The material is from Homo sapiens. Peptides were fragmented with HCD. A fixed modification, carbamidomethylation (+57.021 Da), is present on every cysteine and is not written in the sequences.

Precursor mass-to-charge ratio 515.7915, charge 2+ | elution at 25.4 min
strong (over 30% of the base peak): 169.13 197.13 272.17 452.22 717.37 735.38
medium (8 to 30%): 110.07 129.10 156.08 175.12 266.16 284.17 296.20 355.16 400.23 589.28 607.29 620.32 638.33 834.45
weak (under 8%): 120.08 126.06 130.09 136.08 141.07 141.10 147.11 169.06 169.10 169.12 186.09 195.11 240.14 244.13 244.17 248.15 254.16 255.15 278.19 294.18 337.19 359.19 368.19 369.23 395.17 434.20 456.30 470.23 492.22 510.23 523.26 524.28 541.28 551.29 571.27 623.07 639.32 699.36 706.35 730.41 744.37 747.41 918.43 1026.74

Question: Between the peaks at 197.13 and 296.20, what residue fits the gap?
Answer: It works out to 99.07, which fits valine (V) (residue mass 99.07).

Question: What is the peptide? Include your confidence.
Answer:
1. VPVPPAADHK, probability 99%

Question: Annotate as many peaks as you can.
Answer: y7+ at 735.38, b2+ at 197.13, PPAAD internal at 452.22, a2+ at 169.13, y7-H2O+ at 717.37, y6+ at 638.33, y2-H2O+ at 266.16, y2+ at 284.17, y1-H2O+ at 129.10, imm H at 110.07, PPAADH internal at 589.28, y6-H2O+ at 620.32, b3+ at 296.20, PAAD internal at 355.16, y8+ at 834.45, y1+ at 147.11, y5+ at 541.28, PAADH internal at 492.22, y7++ at 368.19, y1-NH3+ at 130.09, y5-H2O+ at 523.26, PPAA internal at 337.19, y7-H2O++ at 359.19, b8+ at 747.41, PVP internal at 294.18, PA internal at 169.10, b3-H2O+ at 278.19, PP internal at 195.11, PA-CO internal at 141.10, AADH internal at 395.17, PAA internal at 240.14

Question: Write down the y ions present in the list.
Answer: y1, y2, y5, y6, y7 and y8.

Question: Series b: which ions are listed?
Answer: b2, b3 and b8.

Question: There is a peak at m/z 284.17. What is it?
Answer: The ion y2+ gives the peak at m/z 284.17; it corresponds to the last 2 residues (HK), charge 1+.